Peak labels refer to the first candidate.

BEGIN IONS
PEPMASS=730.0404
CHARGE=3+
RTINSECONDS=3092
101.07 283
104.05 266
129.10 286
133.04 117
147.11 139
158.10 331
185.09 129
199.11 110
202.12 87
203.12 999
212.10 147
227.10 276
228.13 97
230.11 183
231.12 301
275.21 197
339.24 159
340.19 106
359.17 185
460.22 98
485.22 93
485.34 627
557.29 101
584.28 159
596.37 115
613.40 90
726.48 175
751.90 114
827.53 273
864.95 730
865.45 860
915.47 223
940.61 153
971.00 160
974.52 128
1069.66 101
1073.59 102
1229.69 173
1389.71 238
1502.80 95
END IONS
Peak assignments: {"y1": 147.11, "y2": 275.21, "y4": 485.34, "y5": 613.40, "y6": 726.48, "y7": 827.53, "y8": 940.61, "y9": 1069.66, "y10": 1229.69, "y11": 1389.71, "y12": 1502.80, "y12²⁺": 751.90, "y14²⁺": 864.95, "y15²⁺": 915.47, "b2": 231.12, "b3": 359.17, "b4": 460.22, "y1-H2O": 129.10, "y5-NH3": 596.37, "y16-NH3²⁺": 971.00, "a2": 203.12, "TP internal": 199.11, "QT-CO internal": 202.12, "QT-H2O internal": 212.10, "PE internal": 227.10, "VQ internal": 228.13, "QT internal": 230.11, "PIK internal": 339.24, "PEI internal": 340.19, "imm Q": 101.07, "imm M": 104.05, "imm C(cam)": 133.04, "y14²⁺ 13C": 865.45}
Candidate peptides:
- MVQTPEIC[+57.0215]C[+57.0215]ELTLQPIKK (99%)
PTMs: carbamidomethylation on C8 and carbamidomethylation on C9 | Molecular formula: C94H162N24O29S3 | Theoretical neutral mass: 2187.1102 Da | Precursor error: -4.9 ppm | Matched intensity: 89% | Bond coverage: 14 of 17 | Order not shown by the fragments: M1-V2, P5-E6, P15-I16

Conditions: Sampled organism(s): Actinia fragacea. Conditions of this sample: extract: SDT buffer protein extract, trypsin digest. The protease used was trypsin. MS2 spectra: HCD, acquired on Q Exactive HF.